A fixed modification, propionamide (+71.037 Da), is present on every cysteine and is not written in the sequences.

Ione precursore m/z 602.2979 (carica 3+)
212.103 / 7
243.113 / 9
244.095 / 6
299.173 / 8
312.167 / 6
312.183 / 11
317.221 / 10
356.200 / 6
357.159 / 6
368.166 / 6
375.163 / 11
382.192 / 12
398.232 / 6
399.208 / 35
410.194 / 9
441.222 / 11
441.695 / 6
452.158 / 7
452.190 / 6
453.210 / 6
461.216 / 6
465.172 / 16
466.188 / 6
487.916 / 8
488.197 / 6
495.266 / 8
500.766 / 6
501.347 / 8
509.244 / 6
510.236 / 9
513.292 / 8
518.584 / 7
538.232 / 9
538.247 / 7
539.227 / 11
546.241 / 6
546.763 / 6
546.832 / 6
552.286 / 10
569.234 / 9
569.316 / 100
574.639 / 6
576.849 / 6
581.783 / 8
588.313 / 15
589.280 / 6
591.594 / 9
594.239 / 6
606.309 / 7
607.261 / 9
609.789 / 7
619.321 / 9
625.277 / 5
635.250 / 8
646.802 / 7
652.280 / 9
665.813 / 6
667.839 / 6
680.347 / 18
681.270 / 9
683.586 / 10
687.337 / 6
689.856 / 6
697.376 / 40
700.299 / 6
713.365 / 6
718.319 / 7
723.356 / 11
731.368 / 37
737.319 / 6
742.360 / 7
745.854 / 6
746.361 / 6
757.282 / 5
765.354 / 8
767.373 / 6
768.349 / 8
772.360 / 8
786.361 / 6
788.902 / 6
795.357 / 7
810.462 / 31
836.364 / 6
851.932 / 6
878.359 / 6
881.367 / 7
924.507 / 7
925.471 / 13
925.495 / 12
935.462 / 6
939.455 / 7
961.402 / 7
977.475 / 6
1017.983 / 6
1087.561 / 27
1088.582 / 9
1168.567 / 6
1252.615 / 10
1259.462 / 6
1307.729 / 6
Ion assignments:
312.18,y2+ +HR
399.21,y3+ +S
569.32,y5+ +GI
697.38,y6+ +Q
810.46,y7+ +L
924.51,y8+ +N
1087.56,y9+ +Y
731.37,y12++ +PNY
487.92,y12+++
718.32,b6+
495.27,y4-NH3+
552.29,y5-NH3+
680.35,y6-NH3+
212.10,b2-H2O+
538.23,b5-NH3+
700.30,b6-H2O+
299.17,internal-LQG
652.28,internal-PNYYN
765.35,internal-PNYYNL
Sequences that fit:
  TQNPNYYNLQGISHR: very strong, 99%
Chemical formula: C78H117N25O25
Precursor mass error: +3.7 ppm
Share of listed intensity explained: 39%
Bond coverage: 8 of 14

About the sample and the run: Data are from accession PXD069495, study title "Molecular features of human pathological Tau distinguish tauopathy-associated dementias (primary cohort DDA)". Species sampled: Homo sapiens. The sample: material: cerebral cortex; clinical group: Alzheimer disease; extract: sarkosyl-insoluble fraction. Digestion protease: trypsin. Data were collected on timsTOF Pro.